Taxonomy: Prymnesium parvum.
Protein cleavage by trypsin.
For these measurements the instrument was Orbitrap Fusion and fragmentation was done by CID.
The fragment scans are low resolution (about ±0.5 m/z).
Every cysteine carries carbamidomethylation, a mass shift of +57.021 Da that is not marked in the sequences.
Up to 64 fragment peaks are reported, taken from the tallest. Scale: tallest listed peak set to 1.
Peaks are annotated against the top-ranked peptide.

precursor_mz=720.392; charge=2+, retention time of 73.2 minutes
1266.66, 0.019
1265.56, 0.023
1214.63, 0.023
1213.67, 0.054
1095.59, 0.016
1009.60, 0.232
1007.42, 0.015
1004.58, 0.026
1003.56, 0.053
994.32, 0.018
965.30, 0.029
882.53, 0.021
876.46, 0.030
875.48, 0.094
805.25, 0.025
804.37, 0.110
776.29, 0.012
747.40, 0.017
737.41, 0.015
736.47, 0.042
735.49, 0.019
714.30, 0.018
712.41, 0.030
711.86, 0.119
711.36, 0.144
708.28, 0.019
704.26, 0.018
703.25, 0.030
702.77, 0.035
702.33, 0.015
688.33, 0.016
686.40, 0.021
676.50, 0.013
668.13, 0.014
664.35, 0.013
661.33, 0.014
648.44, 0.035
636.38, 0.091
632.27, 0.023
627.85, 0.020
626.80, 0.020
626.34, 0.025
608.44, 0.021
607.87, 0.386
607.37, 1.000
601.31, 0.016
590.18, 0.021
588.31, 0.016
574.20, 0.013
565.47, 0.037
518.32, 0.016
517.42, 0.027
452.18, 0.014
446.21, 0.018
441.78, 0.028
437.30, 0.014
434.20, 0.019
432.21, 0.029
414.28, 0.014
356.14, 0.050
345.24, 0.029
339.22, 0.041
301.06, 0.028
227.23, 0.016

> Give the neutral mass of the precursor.
The neutral mass is 1438.769 Da, from (m/z − 1.00728) × 2.

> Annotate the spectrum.
345.24 → y3
517.42 → y5
565.47 → b5
607.37 → y12^2
632.27 → y6
636.38 → b6
711.36 → prec-18^2
804.37 → y8
805.25 → y8 iso1
875.48 → y9
876.46 → y9 iso1
1003.56 → y10
1004.58 → y10 iso1
1095.59 → b11
1213.67 → y12
1214.63 → y12 iso1

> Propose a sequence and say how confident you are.
LLPLQAGDDATAVR
P(correct): 99%
Alternatives: none in contention

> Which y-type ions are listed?
y3, y5, y6, y8, y9, y10 and y12.

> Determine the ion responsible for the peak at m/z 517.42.
m/z 517.42 is labelled y5, which refers to the last 5 residues (ATAVR), charge 1+.

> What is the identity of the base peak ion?
The annotation at m/z 607.37 is y12^2, which stands for the last 12 residues (PLQAGDDATAVR), charge 2+.